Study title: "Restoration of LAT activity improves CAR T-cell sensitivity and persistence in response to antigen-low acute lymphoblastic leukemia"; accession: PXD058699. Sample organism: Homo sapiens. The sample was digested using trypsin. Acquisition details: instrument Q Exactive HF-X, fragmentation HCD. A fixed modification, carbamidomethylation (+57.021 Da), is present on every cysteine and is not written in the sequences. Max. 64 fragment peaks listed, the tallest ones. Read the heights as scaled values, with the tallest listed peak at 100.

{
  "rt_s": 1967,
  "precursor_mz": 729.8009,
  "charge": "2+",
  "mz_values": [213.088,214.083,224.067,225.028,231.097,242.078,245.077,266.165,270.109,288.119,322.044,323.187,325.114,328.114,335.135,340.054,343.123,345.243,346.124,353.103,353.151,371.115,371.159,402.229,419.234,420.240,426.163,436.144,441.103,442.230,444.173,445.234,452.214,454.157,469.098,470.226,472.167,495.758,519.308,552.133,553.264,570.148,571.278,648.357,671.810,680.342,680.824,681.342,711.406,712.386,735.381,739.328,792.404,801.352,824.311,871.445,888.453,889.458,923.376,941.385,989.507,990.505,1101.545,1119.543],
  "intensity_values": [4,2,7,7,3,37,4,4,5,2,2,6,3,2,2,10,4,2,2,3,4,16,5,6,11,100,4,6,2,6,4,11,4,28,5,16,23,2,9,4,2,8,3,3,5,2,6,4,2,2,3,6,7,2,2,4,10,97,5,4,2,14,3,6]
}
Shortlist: {"S[Phospho]GDETPGSEVPGDK[Label:2H(4)]": 0.99}
Modified residues: phosphorylation on S1 and a SILAC label on K14; Theoretical neutral mass: 1457.5861 Da; Precursor mass error: +0.8 ppm; Share of listed intensity explained: 72%; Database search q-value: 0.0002; Source protein: Heterogeneous nuclear ribonucleoprotein U-like protein 2 (HNRNPUL2, Q1KMD3); Protein positions: 161-174; Observed mass: 1457.587 Da
Assigned peaks:
internal-ET-H2O: 213.088
b2: 225.028
internal-ET: 231.097
b3-H3PO4: 242.078
internal-DE: 245.077
y2: 266.165
internal-PGD: 270.109
b3-H2O: 322.044
y3: 323.187
internal-DET-H2O: 328.114
b3: 340.054
internal-DET: 346.124
internal-PGSE: 371.159
y4-H2O: 402.229
y4: 420.240
a4: 441.103
y9 2+: 445.234
b4: 469.098
internal-PGSEV: 470.226
b5-H3PO4: 472.167
y10 2+: 495.758
y5: 519.308
b5-H2O: 552.133
b5: 570.148
y6: 648.357
y7: 735.381
y8: 792.404
y9-H2O: 871.445
y9: 889.458
b10-H3PO4: 941.385
y10: 990.505
y11-H2O: 1101.545
y11: 1119.543